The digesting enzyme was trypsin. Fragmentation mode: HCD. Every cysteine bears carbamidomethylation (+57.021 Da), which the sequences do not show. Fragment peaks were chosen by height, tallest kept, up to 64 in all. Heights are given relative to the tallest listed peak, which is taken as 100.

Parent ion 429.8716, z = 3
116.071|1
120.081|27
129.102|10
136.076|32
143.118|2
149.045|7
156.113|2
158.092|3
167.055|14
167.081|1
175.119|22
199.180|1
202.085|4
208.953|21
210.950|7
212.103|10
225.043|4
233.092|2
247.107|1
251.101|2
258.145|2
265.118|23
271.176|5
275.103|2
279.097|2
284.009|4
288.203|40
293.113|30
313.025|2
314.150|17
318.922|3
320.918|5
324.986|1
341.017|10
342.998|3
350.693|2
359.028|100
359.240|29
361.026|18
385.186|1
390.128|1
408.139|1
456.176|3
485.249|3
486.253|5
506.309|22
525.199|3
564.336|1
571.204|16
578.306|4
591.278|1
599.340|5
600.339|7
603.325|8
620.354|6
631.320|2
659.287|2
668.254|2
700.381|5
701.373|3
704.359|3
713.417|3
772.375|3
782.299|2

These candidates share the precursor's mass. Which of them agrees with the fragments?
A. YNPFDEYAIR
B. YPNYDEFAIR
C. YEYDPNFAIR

The peptide is YEYDPNFAIR (C).

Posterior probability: 99%
Fragment matches:
ion	m/z
y2	288.203
imm(Y)	136.076
b2	293.113
y3	359.240
imm(F)	120.081
a2	265.118
y1	175.119
y4	506.309
b4	571.204
int. PN	212.103
y5-NH3	603.325
y5	620.354
y2-NH3	271.176
y6-NH3	700.381
y1-NH3	158.092
b3	456.176
b5	668.254
int. YD	279.097
b2-H2O	275.103
y6-NH3++	350.693
int. YD-CO	251.101
b6	782.299
int. EYD-H2O	390.128
int. EYD	408.139